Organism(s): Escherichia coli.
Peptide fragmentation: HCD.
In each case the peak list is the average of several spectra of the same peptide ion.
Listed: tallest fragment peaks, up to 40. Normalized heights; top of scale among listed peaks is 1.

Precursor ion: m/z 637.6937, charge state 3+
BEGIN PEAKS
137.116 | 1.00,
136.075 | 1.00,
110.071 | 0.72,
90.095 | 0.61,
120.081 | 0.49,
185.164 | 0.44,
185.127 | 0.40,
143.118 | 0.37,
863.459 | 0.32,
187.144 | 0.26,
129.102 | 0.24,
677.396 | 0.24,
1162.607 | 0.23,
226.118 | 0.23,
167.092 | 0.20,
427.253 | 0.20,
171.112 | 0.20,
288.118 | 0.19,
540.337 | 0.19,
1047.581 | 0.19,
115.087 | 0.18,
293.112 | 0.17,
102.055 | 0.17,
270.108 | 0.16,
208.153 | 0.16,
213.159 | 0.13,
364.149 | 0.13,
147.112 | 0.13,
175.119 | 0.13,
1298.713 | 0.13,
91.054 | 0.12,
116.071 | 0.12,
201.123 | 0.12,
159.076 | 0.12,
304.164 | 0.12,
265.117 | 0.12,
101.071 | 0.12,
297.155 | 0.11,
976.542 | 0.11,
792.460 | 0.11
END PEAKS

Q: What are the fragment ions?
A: 102.055 -> imm. E | 110.071 -> imm. H | 185.127 -> y_1+ | 185.164 -> a_2+ | 213.159 -> b_2+ | 270.108 -> int GET-H2O | 288.118 -> int GET | 427.253 -> y_3+ | 540.337 -> y_4+ | 677.396 -> y_5+ | 863.459 -> y_7+ | 976.542 -> y_8+ | 1047.581 -> y_9+ | 1162.607 -> y_10+ | 1298.713 -> y_11+

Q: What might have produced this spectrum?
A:
- VLGETIK[Label:13C(6)15N(2)]DALGEHILER[Label:13C(6)15N(4)] 99%

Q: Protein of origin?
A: Phosphoenolpyruvate carboxylase (ppc, P00864), residues 18 to 34.

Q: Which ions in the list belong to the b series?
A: b2.